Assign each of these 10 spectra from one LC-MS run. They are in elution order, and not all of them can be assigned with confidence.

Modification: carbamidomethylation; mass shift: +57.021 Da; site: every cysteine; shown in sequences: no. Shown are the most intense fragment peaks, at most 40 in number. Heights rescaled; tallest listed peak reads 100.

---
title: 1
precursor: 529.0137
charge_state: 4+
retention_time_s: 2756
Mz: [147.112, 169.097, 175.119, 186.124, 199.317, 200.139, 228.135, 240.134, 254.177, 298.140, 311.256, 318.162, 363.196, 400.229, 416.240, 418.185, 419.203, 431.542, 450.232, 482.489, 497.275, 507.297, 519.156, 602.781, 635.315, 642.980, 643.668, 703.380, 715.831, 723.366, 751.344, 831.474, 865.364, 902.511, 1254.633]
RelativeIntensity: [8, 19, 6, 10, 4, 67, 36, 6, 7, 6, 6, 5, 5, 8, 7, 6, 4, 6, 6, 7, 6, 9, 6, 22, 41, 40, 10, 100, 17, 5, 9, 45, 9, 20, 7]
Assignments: 175.119 y1, 635.315 y5, 318.162 y5^2, 865.364 y7, 602.781 y10^2, 715.831 y12^2, 751.344 y13^2, 642.980 y17^3, 482.489 y17^4, 186.124 b2, 228.135 b7^3, 169.097 b2-NH3, 298.140 PAE internal, 497.275 PAEKA internal
Best candidate: GKPAEKAPEPNKDDPEYAR as its M+1 isotope (confidence 90%)
Monoisotopic mass: 2111.0283 Da; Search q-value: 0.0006; Taxon: Nematostella vectensis

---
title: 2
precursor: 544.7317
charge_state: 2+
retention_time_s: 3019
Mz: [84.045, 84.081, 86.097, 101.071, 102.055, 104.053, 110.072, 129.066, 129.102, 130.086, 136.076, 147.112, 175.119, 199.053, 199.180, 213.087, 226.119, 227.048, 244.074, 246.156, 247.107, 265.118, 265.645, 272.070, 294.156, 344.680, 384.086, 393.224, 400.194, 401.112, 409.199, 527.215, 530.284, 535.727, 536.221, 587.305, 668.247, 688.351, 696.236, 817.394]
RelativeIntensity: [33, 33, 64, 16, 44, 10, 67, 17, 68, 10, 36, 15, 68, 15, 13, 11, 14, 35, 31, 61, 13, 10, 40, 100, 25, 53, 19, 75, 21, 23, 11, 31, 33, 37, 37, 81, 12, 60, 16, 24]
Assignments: 175.119 y1, 246.156 y2, 393.224 y3, 530.284 y4, 265.645 y4^2, 587.305 y5, 294.156 y5^2, 244.074 b2, 696.236 b6, 668.247 a6, 535.727 precursor-H2O^2, 536.221 precursor-NH3^2, 84.045 E-H2O immonium, 102.055 E immonium, 110.072 H immonium
Best candidate: (+26.02)-CGEEGHFAR (confidence 85%); or none of these (confidence 15%)
Monoisotopic mass: 1087.4505 Da; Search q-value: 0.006; Taxon: Nematostella vectensis

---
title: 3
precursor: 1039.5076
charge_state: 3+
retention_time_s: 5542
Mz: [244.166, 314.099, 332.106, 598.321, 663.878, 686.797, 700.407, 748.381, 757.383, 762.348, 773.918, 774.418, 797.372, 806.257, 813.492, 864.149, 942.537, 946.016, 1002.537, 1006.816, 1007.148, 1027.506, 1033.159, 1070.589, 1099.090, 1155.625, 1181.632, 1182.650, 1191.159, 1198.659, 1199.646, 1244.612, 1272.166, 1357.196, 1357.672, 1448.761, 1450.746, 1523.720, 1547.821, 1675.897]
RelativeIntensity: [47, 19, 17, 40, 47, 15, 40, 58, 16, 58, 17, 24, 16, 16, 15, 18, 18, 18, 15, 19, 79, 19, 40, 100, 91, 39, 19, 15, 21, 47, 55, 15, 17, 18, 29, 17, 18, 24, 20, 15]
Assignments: 700.407 y6, 813.492 y7, 942.537 y8, 1070.589 y9, 1198.659 y10, 663.878 y11^2, 773.918 y13^2, 1675.897 y14, 1099.090 y19^2, 1155.625 y20^2, 1191.159 y21^2, 1357.196 y24^2, 332.106 b3, 806.257 b8, 1181.632 y10-NH3, 1182.650 y21-NH3^2, 314.099 b3-H2O, 1033.159 precursor-H2O^3, 774.418 y13^2 13C
Best candidate: ESDAGDCAIGHLTLEGYKQQELNGQILR as its M+1 isotope (confidence 90%)
Monoisotopic mass: 3114.5040 Da; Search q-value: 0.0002; Taxon: Nematostella vectensis

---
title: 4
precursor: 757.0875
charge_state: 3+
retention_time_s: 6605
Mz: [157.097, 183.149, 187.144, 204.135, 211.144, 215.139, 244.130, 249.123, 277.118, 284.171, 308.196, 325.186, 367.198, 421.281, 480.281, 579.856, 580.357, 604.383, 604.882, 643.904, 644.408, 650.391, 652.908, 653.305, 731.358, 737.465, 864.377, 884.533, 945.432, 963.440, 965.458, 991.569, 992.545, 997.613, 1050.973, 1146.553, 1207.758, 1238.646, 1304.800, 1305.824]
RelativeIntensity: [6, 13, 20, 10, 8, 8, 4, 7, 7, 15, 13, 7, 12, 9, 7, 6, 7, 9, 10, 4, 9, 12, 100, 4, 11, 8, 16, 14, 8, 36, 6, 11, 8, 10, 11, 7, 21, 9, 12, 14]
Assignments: 284.171 y2, 737.465 y6, 884.533 y7, 997.613 y8, 1207.758 y10, 604.383 y10^2, 1304.800 y11, 652.908 y11^2, 864.377 b8, 963.440 b9, 992.545 b18^2, 945.432 b9-H2O, 183.149 PI-CO internal, 211.144 PI internal, 244.130 DK internal, 308.196 PPI internal, 421.281 PPII internal, 604.882 y10^2 13C
Best candidate: TMDKTSEAVPPIIFLQVLHK as its M+2 isotope (confidence 90%)
Monoisotopic mass: 2266.2395 Da; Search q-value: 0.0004; Taxon: Nematostella vectensis

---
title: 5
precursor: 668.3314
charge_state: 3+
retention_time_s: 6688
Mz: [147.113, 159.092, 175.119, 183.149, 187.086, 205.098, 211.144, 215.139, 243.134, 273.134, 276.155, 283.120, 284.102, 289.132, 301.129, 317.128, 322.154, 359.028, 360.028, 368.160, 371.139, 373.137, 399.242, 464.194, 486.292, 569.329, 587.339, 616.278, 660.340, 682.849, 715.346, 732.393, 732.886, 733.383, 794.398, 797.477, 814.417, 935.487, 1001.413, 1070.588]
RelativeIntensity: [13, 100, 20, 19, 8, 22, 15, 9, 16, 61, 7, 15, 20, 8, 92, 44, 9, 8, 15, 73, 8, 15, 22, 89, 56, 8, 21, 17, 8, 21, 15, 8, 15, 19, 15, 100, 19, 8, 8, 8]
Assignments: 147.113 y1, 276.155 y2, 486.292 y4, 587.339 y5, 797.477 y7, 399.242 y7^2, 1070.588 y9, 317.128 b3, 616.278 b6, 715.346 b7, 569.329 y5-H2O, 1001.413 b10-H2O, 289.132 a3, 183.149 PL-CO internal, 211.144 PL internal, 215.139 LT internal, 243.134 IE internal, 159.092 W immonium
Best candidate: CGVIGEVGCSWPLTPIEK as its M+1 isotope (confidence 99%)
Monoisotopic mass: 2000.9700 Da; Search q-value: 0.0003; Taxon: Nematostella vectensis

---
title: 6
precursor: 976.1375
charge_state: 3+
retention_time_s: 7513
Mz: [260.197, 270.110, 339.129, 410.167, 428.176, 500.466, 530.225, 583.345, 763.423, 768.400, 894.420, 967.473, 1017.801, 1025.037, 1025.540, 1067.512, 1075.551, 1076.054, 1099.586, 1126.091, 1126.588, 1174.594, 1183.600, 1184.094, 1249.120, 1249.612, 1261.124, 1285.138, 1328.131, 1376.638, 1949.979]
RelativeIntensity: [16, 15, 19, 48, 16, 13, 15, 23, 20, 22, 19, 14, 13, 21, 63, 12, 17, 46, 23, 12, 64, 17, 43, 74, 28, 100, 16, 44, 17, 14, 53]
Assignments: 260.197 y2, 1949.979 y16, 1025.037 y17^2, 1075.551 y18^2, 1126.091 y19^2, 1183.600 y20^2, 1249.120 y21^2, 1328.131 y23^2, 270.110 b3, 428.176 b5, 1174.594 y20-H2O^2, 339.129 b4-H2O, 410.167 b5-H2O, 1025.540 y17^2 13C, 1076.054 y18^2 13C, 1126.588 y19^2 13C, 1184.094 y20^2 13C, 1249.612 y21^2 13C
Best candidate: DGPSAMDTTVPFNELEVLRENEGYLK as its M+2 isotope (confidence 80%); or none of these (confidence 20%)

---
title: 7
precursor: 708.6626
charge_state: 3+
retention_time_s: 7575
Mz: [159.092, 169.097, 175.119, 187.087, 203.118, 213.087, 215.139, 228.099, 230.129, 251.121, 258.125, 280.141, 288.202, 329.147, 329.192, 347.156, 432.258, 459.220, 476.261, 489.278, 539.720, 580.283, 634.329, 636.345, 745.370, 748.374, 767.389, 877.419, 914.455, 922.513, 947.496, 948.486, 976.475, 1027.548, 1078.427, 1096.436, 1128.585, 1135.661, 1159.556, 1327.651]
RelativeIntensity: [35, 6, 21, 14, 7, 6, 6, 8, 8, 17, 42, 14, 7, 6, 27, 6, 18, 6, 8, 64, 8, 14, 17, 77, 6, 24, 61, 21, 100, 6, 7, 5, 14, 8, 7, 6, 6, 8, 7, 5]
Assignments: 175.119 y1, 432.258 y4, 489.278 y5, 636.345 y6, 767.389 y7, 914.455 y8, 1027.548 y9, 1128.585 y10, 347.156 b4, 1096.436 b11, 228.099 b3-H2O, 329.147 b4-H2O, 1078.427 b11-H2O, 215.139 TL internal
Best candidate: SSATMCSVGNTLFMFGGLSR as its M+1 isotope (confidence 90%)
Monoisotopic mass: 2121.9646 Da; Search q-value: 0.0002; Taxon: Nematostella vectensis

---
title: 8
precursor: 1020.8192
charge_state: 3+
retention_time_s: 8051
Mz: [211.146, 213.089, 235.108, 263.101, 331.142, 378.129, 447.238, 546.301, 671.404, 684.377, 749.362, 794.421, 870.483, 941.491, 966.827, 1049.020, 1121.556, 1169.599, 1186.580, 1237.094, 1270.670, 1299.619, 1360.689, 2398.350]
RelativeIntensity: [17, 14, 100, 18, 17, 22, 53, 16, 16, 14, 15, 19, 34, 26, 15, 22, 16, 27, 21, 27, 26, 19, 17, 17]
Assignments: 447.238 y4, 546.301 y5, 870.483 y8, 1299.619 y12, 1121.556 y20^2, 263.101 b2, 378.129 b3, 235.108 a2, 211.146 PI internal
Best candidate: DFDPITEFPIHTAEFGQDEPINVGWGK as its M+1 isotope (confidence 90%)
Monoisotopic mass: 3058.4349 Da; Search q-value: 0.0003; Taxon: Nematostella vectensis

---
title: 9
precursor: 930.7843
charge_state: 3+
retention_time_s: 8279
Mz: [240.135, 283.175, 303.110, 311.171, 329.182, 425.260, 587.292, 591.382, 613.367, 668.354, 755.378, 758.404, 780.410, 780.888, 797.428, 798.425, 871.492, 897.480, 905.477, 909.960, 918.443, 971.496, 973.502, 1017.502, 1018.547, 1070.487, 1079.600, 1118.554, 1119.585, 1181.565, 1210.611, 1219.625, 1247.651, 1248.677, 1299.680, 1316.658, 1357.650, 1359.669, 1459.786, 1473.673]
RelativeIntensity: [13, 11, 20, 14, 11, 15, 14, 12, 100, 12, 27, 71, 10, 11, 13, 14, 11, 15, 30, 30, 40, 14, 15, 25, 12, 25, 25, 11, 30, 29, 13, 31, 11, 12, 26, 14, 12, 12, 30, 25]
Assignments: 425.260 y3, 668.354 y6, 755.378 y7, 918.443 y8, 1017.502 y9, 1316.658 y11, 1181.565 b10, 1473.673 b12, 909.960 y15-H2O^2
Best candidate: HNILCISDEVYEWLVYSGADHIR as its M+1 isotope (confidence 90%)
Monoisotopic mass: 2788.3279 Da; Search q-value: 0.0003; Taxon: Nematostella vectensis

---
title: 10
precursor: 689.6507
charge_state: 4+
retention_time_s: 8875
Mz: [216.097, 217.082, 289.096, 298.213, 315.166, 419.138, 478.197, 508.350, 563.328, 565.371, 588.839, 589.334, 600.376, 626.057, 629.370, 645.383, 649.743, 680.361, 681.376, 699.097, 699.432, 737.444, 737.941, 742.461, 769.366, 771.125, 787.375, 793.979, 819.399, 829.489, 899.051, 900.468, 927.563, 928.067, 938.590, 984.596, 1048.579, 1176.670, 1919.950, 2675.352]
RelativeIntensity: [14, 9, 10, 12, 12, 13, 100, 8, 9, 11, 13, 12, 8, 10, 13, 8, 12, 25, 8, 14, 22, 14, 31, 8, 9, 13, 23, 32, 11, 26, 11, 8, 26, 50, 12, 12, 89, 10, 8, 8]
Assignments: 563.328 y4, 1048.579 y9, 1176.670 y10, 588.839 y10^2, 645.383 y11^2, 737.444 y13^2, 793.979 y14^2, 899.051 y16^2, 927.563 y17^2, 699.097 y20^3, 216.097 b2, 315.166 b3, 787.375 b8, 900.468 b9, 769.366 b8-H2O, 289.096 ACG internal, 298.213 LLA internal, 508.350 PLLAL internal, 699.432 y20^3 13C, 737.941 y13^2 13C, 928.067 y17^2 13C
Best candidate: NTVIACGALGPLLALIKPSTSIQFLR as its M+2 isotope (confidence 90%)
Monoisotopic mass: 2752.5673 Da; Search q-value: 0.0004; Taxon: Nematostella vectensis

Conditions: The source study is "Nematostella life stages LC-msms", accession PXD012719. The biological material was derived from Nematostella vectensis. The digesting enzyme was trypsin. Mass spectrometer Q Exactive, fragmentation HCD.